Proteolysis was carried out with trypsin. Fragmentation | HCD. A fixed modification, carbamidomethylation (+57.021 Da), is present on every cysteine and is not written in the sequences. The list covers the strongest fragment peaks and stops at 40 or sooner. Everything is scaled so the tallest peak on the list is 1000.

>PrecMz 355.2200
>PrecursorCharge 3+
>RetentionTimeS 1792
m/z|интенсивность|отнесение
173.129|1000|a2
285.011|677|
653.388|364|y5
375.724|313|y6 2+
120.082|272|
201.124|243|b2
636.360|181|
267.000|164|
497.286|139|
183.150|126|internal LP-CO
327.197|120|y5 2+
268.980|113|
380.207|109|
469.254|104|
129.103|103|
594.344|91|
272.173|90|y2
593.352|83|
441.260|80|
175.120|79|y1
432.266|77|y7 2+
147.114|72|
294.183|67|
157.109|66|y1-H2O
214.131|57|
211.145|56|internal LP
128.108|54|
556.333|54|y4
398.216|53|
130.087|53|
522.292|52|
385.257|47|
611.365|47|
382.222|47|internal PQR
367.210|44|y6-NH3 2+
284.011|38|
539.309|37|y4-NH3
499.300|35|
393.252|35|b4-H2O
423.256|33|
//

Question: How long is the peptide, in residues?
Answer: It contains 9 residues.

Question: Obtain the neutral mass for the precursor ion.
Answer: Neutral mass: 1062.638 Da; formula: (m/z − 1.00728) × 3.

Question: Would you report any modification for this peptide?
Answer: Nope.

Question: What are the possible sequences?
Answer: SLLPPQRPR
Reliability: very high
Competing matches: none close

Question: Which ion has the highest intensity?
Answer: The peak at m/z 173.129 belongs to a2, i.e. the first 2 residues (SL), charge 1+, minus CO.

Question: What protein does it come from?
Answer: Transmembrane protein 160 (TMEM160, Q9NX00), residues 21 to 29.